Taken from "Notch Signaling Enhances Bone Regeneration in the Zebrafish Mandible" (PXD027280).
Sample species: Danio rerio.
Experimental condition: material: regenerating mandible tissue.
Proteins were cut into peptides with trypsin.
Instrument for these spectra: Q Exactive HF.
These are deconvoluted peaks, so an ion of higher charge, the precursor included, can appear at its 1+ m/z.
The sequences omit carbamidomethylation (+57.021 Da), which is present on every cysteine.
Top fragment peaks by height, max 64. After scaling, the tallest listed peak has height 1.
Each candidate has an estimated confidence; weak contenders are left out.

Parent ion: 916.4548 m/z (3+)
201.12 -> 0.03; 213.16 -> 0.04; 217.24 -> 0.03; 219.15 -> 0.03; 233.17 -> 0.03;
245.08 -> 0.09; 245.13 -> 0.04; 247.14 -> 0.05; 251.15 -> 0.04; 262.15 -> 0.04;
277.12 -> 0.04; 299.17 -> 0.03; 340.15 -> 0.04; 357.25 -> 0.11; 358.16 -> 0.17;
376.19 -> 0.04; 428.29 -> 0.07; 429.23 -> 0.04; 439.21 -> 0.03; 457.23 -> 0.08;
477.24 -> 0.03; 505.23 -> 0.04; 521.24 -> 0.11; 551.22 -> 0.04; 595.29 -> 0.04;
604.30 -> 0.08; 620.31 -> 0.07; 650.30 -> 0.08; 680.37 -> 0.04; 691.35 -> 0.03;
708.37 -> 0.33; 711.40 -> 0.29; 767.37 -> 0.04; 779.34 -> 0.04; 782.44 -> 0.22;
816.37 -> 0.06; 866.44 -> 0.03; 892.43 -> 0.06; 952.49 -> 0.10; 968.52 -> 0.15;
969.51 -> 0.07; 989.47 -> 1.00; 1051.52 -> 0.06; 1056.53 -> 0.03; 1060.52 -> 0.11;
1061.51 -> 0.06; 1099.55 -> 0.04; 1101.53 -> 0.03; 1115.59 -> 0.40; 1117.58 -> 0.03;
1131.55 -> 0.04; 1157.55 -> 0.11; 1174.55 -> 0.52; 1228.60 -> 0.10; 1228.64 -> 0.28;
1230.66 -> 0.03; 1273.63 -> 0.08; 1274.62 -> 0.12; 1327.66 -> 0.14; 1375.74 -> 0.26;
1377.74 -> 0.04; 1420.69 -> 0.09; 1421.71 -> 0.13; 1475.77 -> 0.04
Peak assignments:
219.15,int. VF-CO
245.13,int. PF
247.14,int. VF
251.15,b2
262.15,y2
277.12,int. FE
376.19,int. FEV
521.24,int. PFFE
551.22,y4
595.29,b6
620.31,int. PFFEV
650.30,y5
680.37,a7
708.37,b7
779.34,y6
892.43,y7
952.49,b9
989.47,y8
1060.52,y9
1099.55,b10
1174.55,y10
1228.60,b11
1273.63,y11
1327.66,b12
1420.69,y12
Best match: IHESAGLPFFEVFVNAPLEVCESR (very high)
PTMs: only the fixed ones; Calculated monoisotopic mass: 2746.3425 Da; Cleavages seen: 16 of 23; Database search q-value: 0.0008; Protein match: Bifunctional 3'-phosphoadenosine 5'-phosphosulfate synthase 2b isoform X1 (papss2b, A0AC58GWC4); Residues: 134-157